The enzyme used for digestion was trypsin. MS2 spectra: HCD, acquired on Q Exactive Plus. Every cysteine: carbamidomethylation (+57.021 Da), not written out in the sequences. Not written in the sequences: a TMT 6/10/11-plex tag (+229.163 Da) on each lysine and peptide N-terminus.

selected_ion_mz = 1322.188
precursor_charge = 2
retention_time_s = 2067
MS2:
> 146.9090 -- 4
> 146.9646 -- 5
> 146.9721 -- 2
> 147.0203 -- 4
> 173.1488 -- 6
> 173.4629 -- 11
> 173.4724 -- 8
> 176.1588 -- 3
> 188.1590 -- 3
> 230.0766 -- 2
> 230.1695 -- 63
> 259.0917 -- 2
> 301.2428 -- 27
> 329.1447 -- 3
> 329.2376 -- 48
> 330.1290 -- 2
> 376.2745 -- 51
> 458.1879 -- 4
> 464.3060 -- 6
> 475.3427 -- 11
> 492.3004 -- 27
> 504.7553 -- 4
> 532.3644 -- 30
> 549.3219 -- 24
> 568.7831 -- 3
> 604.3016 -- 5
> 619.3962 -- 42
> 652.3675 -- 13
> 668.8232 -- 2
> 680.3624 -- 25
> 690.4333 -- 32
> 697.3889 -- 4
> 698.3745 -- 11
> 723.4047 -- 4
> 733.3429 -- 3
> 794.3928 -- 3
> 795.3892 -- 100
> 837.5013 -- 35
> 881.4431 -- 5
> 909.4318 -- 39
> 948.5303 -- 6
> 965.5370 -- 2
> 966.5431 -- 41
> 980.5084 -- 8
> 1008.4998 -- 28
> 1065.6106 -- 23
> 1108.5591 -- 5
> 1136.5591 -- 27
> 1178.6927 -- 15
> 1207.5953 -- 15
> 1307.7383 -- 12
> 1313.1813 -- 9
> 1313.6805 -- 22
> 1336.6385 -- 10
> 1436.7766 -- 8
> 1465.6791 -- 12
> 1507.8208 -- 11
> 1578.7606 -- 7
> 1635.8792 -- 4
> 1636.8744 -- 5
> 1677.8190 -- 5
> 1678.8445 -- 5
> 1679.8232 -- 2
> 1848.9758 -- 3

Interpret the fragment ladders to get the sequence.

Precursor (2+) at m/z 1322.188: neutral mass 2642.361 Da.

Reading from the C-terminal end, the y series starts at water plus a proton (19.018):
y1 376.2745: +357.2567 = K(+229.16)
y2 475.3427: +99.0682 = V
y3 532.3644: +57.0217 = G
y4 619.3962: +87.0318 = S
y5 690.4333: +71.0371 = A
y6 837.5013: +147.0680 = F
y7 966.5431: +129.0418 = E
y8 1065.6106: +99.0675 = V
y9 1178.6927: +113.0821 = L/I
y10 1307.7383: +129.0456 = E
y11 1436.7766: +129.0383 = E
y12 1507.8208: +71.0442 = A
y13 1635.8792: +128.0584 = Q
y15 1848.9758: +213.0966 = a gap that fits N + V (order open)
From the final y ion to the full peptide (MH+): 794.39 = a stretch that the mass alone does not identify

b ions read from the N-terminal end; the starting point is a proton (1.007):
b1 329.2376: +328.2303 = V with the terminal +229.16
b2 492.3004: +163.0628 = Y
b3 549.3219: +57.0215 = G
b4 680.3624: +131.0405 = M
b5 795.3892: +115.0268 = maybe D
b6 909.4318: +114.0426 = N
b7 1008.4998: +99.0680 = V
b8 1136.5591: +128.0593 = Q
b9 1207.5953: +71.0362 = A
b10 1336.6385: +129.0432 = E
b11 1465.6791: +129.0406 = E
b12 1578.7606: +113.0815 = L/I
b13 1677.8190: +99.0584 = V

These steps get as far as VYGM<115.0268>NVQAEELVEFASGVK, leaving the gaps open. L = Leu or Ile.

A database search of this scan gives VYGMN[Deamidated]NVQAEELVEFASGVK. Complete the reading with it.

115.0268: N[Deamidated], 115.027 by calculation
The whole peptide comes to 2642.367 Da, against 2642.361 measured.

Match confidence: 98%
Ion assignments:
  376.2745 y(1) +K
  475.3427 y(2) +V
  532.3644 y(3) +G
  619.3962 y(4) +S
  690.4333 y(5) +A
  837.5013 y(6) +F
  966.5431 y(7) +E
  1065.6106 y(8) +V
  1178.6927 y(9) +L
  1307.7383 y(10) +E
  1436.7766 y(11) +E
  1507.8208 y(12) +A
  1635.8792 y(13) +Q
  1848.9758 y(15) +NV
  329.2376 b(1) +V
  492.3004 b(2) +Y
  549.3219 b(3) +G
  680.3624 b(4) +M
  795.3892 b(5) +N[Deamidated]
  909.4318 b(6) +N
  1008.4998 b(7) +V
  1136.5591 b(8) +Q
  1207.5953 b(9) +A
  1336.6385 b(10) +E
  1465.6791 b(11) +E
  1578.7606 b(12) +L
  1677.8190 b(13) +V
  948.5303 y(7)-H2O
  301.2428 a(1)
  464.3060 a(2)
  652.3675 a(4)
  980.5084 a(7)
  1108.5591 a(8)
  1313.1813 precursor-H2O^2
  1313.6805 precursor-NH3^2
  230.0766 internal N[Deamidated]N
  259.0917 internal EE
  329.1447 internal N[Deamidated]NV
  330.1290 internal AEE
  458.1879 internal QAEE
  230.1695 intact tag
  1636.8744 y(13) M+1